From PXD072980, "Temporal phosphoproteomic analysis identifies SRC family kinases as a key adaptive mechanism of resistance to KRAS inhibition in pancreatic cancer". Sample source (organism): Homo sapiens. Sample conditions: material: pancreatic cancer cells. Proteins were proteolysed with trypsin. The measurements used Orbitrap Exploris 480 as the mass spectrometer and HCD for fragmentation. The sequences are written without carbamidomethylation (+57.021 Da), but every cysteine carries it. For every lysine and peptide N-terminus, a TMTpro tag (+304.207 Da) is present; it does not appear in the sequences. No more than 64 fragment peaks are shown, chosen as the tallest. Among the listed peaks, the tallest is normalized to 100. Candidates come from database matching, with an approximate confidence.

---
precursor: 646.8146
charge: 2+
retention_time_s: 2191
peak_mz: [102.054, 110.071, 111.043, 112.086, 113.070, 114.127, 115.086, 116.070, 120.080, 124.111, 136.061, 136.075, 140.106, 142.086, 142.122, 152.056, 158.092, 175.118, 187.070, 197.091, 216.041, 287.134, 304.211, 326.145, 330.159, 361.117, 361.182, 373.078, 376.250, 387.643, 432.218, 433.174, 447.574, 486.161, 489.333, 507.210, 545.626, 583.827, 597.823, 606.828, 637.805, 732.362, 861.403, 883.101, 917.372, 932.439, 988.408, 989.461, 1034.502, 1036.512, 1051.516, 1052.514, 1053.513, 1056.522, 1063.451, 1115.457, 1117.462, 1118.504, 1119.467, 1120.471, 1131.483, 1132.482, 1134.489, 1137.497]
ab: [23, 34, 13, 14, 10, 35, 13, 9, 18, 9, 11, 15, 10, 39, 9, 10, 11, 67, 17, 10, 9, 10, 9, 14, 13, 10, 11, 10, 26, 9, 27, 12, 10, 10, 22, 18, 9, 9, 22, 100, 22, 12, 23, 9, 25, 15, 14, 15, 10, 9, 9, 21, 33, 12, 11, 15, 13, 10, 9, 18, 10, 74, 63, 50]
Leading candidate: ALY[+79.9663]EAGER
Match probability: 99%
Could also be: none
Modifications: phosphorylation on Y3
Formula: C47[13C]7H87N12[15N]2O20P
Error: +0.9 ppm
Cleavages seen: 7 of 7
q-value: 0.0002
Assigned peaks:
ion	m/z
imm E	102.054
imm R-NH3	112.086
imm Y	136.075
y1-NH3	158.092
y1	175.118
imm Y(ph)	216.041
y2-NH3	287.134
y3	361.182
b1	376.250
y4	432.218
internal LY[+79.9663]E	486.161
b2	489.333
p-H3PO4++	597.823
p-H2O++	637.805
b3	732.362
b4	861.403
y7	917.372
b5	932.439
b6	989.461
b7	1118.504